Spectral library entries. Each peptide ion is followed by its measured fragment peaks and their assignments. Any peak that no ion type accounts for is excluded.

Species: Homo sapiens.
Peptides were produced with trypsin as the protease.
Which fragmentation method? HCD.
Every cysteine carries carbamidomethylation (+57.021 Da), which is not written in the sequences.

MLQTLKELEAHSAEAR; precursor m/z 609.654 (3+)
[159.08,98] (internal-SA)
[175.12,188] (y(1))
[217.14,999] (a(2))
[225.10,281] (internal-HS)
[245.13,165] (b(2))
[246.16,494] (y(2))
[335.67,193] (y(6)(2+))
[343.20,116] (internal-LQT)
[371.18,222] (y(7)(2+))
[373.19,172] (b(3))
[446.24,255] (y(4))
[492.25,111] (y(9)(2+))
[528.28,116] (y(14)(3+))
[533.27,906] (y(5))
[556.77,149] (y(10)(2+))
[565.97,186] (y(15)(3+))
[579.31,108] (b(10)(2+))
[603.65,237] (parent-18(3+))
[603.98,234] (parent-17(3+))
[620.82,332] (y(11)(2+))
[670.33,370] (y(6))
[677.36,278] (y(12)(2+))
[727.89,409] (y(13)(2+))
[741.36,275] (y(7))
[782.91,225] (y(14)-18(2+))
[783.40,505] (y(14)-17(2+))
[791.91,344] (y(14)(2+))
[844.46,95] (b(7))
[870.41,223] (y(8))
[983.50,308] (y(9))
[1240.64,106] (y(11))
Confidence in the match: very high

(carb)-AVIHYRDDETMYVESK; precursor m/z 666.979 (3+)
[129.10,414] (y(1)-18)
[130.09,230] (y(1)-17)
[136.08,679] (Y immonium)
[147.11,379] (y(1))
[186.12,150] (a(2))
[214.12,598] (b(2))
[216.13,195] (y(2)-18)
[234.14,999] (y(2))
[235.15,95] (internal-YV-28)
[251.15,79] (internal-IH)
[263.14,76] (internal-YV)
[345.18,389] (y(3)-18)
[363.19,270] (y(3))
[462.26,215] (y(4))
[464.26,64] (b(4))
[558.25,174] (y(13)(3+))
[558.58,219] (y(13)(3+) iso1)
[571.77,100] (b(9)(2+))
[613.28,142] (b(10)-18(2+))
[622.29,369] (b(10)(2+))
[625.32,179] (y(5))
[687.81,124] (b(11)(2+))
[756.36,86] (y(6))
[768.34,258] (y(12)(2+))
[827.86,69] (y(13)-18(2+))
[836.87,377] (y(13)(2+))
[857.41,68] (y(7))
[893.41,237] (y(14)(2+))
[1374.61,90] (b(11))
Confidence in the match: very high

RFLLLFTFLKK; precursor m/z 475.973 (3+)
[120.08,999] (F immonium)
[129.10,396] (y(1)-18)
[130.09,63] (y(1)-17)
[147.11,102] (y(1))
[221.13,112] (internal-FT-28)
[231.11,16] (internal-FT-18)
[233.17,55] (internal-FL-28)
[242.19,114] (internal-LK)
[249.12,124] (internal-FT)
[257.20,20] (y(2)-18)
[258.18,12] (y(2)-17)
[261.16,14] (internal-FL)
[268.18,15] (y(4)(2+))
[275.21,106] (y(2))
[304.18,49] (b(2))
[318.71,17] (y(5)(2+))
[362.21,50] (internal-LFT)
[378.18,80] (internal-FTF-18)
[388.29,102] (y(3))
[392.24,36] (y(6)(2+))
[396.19,35] (internal-FTF)
[417.26,304] (b(3))
[439.78,15] (y(7)-18(2+))
[470.30,16] (parent-17(3+))
[502.35,181] (a(4))
[530.35,587] (b(4))
[535.36,126] (y(4))
[615.43,184] (a(5))
[636.41,242] (y(5))
[643.43,420] (b(5))
[762.50,43] (a(6))
[765.47,13] (y(6)-18)
[783.48,150] (y(6))
[790.50,64] (b(6))
[873.54,17] (b(7)-18)
[896.56,21] (y(7))
Confidence in the match: very high